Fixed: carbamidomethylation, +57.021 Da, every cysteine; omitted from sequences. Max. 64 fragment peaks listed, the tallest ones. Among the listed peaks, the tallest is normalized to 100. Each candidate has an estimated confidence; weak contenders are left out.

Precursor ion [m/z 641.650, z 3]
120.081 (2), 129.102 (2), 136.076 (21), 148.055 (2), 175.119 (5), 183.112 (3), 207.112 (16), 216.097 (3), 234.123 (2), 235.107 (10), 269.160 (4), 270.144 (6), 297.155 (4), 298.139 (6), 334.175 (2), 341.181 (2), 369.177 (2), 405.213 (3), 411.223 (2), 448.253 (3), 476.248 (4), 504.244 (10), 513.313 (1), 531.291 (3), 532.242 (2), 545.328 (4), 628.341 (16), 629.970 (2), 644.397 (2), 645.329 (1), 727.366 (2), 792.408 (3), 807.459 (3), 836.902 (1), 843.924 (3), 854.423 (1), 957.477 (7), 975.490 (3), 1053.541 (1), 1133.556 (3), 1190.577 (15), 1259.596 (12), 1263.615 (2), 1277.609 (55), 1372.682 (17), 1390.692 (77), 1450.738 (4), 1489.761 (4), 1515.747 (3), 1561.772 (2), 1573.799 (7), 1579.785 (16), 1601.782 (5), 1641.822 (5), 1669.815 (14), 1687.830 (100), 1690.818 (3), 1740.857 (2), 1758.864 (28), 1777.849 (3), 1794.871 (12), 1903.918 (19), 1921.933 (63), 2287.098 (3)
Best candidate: GASQEEEKGAEYVADVLK [90%]
Modified residues: none; Formula: C82H131N21O32; Calculated mass: 1921.9269 Da; Matched intensity: 12%; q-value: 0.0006; Protein match: Scinderin (Scin, Q60604); Position in protein: 557-574; Taxon: Mus musculus; Precursor neutral mass: 1921.928 Da; Residues whose order the peaks leave open: G1-A2, E6-E11, A14-K18
Ions assigned:
  136.076 immonium Y
  1579.785 y14+
  1794.871 y16+
  545.328 y5+
  1450.738 y13+
  216.097 b3+
  807.459 y7+
  1690.818 y15-NH3+
  1777.849 y16-NH3+
  644.397 y6+
  129.102 y1-H2O+
  1561.772 y14-H2O+
  854.423 y15++

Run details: The origin of the sample is Mus musculus. Sample details: material: CD4+ effector T cells; extract: Strep-Tactin affinity purification of PD-1 complexes. Protein cleavage by trypsin. Spectra from Orbitrap Fusion Lumos. Multiply charged fragments may be listed at their singly charged m/z, since the data were charge-deconvoluted.